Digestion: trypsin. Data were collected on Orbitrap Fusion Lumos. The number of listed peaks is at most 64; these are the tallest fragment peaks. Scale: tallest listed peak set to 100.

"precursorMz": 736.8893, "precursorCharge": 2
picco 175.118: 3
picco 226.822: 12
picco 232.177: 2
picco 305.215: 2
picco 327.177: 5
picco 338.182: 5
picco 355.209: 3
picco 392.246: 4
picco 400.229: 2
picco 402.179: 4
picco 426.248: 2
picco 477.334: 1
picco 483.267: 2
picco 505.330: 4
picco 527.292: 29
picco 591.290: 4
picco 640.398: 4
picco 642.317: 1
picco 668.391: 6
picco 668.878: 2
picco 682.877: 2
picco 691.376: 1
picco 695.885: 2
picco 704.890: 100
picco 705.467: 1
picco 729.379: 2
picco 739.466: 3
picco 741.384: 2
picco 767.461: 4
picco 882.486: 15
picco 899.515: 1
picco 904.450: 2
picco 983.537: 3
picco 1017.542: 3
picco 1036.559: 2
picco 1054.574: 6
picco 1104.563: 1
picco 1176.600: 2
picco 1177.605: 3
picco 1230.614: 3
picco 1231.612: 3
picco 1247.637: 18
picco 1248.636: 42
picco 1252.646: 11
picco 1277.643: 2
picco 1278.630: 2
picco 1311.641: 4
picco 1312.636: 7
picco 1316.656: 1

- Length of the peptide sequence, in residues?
  10 residues in total.

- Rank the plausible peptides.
  1) (+304.21)-SLYVDTAPM(+15.99)R 99%

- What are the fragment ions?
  {"precursor-CH4SO(2+)": 704.890, "y5-CH4SO": 527.292, "b5": 882.486, "b3": 668.391, "b7": 1054.574, "b4": 767.461, "y5": 591.290, "b1": 392.246, "b2": 505.330, "a3": 640.398, "y3-NH3": 402.179, "y3-CH4SO": 355.209, "y1": 175.118, "b6": 983.537, "a4": 739.466, "y8-CH4SO": 904.450, "y4-CH4SO": 426.248, "intact tag": 305.215, "b7-H2O": 1036.559, "y7-CH4SO": 741.384, "a2": 477.334, "y6-CH4SO": 642.317}

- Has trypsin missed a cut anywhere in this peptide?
  Zero.

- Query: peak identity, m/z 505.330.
  The signal at m/z 505.330 corresponds to b2, namely the first 2 residues (SL), charge 1+.

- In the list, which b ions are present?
  b1, b2, b3, b4, b5, b6 and b7.

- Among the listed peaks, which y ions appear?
  y1 and y5.